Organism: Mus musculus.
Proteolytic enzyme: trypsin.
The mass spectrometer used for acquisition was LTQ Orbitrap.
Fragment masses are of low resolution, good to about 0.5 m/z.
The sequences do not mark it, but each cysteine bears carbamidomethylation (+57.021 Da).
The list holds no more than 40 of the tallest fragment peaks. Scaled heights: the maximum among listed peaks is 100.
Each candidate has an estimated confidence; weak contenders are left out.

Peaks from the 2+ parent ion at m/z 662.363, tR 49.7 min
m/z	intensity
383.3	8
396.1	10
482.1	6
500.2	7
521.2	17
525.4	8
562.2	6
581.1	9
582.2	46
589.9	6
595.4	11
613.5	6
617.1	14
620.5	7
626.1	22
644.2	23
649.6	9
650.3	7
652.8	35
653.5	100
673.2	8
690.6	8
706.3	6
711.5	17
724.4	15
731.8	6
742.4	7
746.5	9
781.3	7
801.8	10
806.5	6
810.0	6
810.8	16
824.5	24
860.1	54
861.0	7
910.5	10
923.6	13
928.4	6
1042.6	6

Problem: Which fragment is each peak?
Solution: 396.1: y3, 525.4: y4, 582.2: y5, 711.5: y6, 824.5: y7, 923.6: y8, 500.2: b5, 613.5: b6, 742.4: b7, 928.4: b9, 1042.6: b10, 806.5: y7-H2O, 383.3: b4-H2O, 595.4: b6-H2O, 724.4: b7-H2O, 910.5: b9-H2O, 653.5: precursor-H2O^2

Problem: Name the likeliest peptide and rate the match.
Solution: SITVVLEGENTR(+6.02)
Confidence in the match: 99%
Also possible: none found